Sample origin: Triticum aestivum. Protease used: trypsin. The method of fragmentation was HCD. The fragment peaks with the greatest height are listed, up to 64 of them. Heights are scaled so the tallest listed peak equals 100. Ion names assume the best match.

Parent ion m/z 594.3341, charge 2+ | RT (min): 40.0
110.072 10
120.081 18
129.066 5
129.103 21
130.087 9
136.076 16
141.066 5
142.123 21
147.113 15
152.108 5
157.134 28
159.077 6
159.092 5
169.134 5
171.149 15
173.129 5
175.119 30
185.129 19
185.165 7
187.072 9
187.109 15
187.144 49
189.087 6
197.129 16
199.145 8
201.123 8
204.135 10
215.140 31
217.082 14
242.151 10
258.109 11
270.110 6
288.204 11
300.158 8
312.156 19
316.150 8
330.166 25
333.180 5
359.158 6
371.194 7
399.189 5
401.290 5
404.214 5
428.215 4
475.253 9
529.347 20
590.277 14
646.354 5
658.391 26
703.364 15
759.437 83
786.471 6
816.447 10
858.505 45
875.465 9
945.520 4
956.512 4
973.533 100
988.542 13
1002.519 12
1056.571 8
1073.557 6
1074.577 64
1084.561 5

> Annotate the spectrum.
m/z 173.129: VT-CO internal
m/z 175.119: y1
m/z 187.144: a2
m/z 189.087: TD-CO internal
m/z 197.129: b2-H2O
m/z 201.123: VT internal
m/z 215.140: b2
m/z 217.082: TD internal
m/z 242.151: QI internal
m/z 258.109: EQ internal
m/z 288.204: y2
m/z 312.156: b3-H2O
m/z 316.150: TDV internal
m/z 330.166: b3
m/z 359.158: TEQ internal
m/z 371.194: EQI internal
m/z 401.290: y3
m/z 529.347: y4
m/z 658.391: y5
m/z 759.437: y6
m/z 858.505: y7
m/z 956.512: y8-NH3
m/z 973.533: y8
m/z 1056.571: y9-H2O
m/z 1074.577: y9

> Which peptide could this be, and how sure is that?
ITDVTEQILR (0.99)

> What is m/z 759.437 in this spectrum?
The identity of the m/z 759.437 peak is y6: the last 6 residues (TEQILR), charge 1+.

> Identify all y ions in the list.
y1, y2, y3, y4, y5, y6, y7, y8 and y9.

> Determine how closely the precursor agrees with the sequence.
Using the theoretical m/z of 594.3352, one obtains an error of -1.8 ppm.